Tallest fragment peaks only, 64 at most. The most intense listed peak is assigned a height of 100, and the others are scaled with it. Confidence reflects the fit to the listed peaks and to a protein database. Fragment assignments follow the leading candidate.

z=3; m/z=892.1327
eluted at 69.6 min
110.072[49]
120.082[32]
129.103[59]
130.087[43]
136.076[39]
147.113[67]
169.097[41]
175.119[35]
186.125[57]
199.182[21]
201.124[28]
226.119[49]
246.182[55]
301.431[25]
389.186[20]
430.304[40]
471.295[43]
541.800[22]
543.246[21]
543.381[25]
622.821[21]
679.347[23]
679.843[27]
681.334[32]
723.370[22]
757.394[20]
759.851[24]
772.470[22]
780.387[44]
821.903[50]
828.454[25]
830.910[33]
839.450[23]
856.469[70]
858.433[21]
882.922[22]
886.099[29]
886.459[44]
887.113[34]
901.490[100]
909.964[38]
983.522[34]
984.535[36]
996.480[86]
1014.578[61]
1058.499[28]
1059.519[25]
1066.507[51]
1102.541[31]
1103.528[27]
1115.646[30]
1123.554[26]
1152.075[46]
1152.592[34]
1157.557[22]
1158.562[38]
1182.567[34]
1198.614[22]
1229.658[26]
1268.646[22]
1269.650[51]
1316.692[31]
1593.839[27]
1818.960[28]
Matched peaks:
147.113	y(1)
246.182	y(2)
430.304	y(4)
543.381	y(5)
772.470	y(7)
901.490	y(8)
1014.578	y(9)
1115.646	y(10)
1229.658	y(11)
1316.692	y(12)
1593.839	y(14)
909.964	y(16) 2+
1102.541	y(19) 2+
1152.075	y(20) 2+
471.295	b(4)
856.469	b(7)
622.821	b(10) 2+
679.843	b(11) 2+
723.370	b(12) 2+
780.387	b(13) 2+
830.910	b(14) 2+
1066.507	b(18) 2+
1158.562	b(20) 2+
129.103	y(1)-H2O
130.087	y(1)-NH3
169.097	b(2)-H2O
839.450	b(7)-NH3
821.903	b(14)-H2O 2+
886.459	parent-NH3 3+
226.119	internal PQ
110.072	H immonium
120.082	F immonium
136.076	Y immonium
Possible peptides:
- VSK[Carbamidomethyl]VFTHPQYNSNTIENDIALVK (low, 50%)
- [Carbamidomethyl]-VSKVFTHPQYNSNTIENDIALVK (very low, 20%)
The peaks do not settle the modification site.

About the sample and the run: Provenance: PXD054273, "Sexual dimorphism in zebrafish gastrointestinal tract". The material is from Danio rerio. Sample conditions: material: gastrointestinal tract. enzyme=trypsin. Spectra from Q Exactive HF, fragmentation method HCD.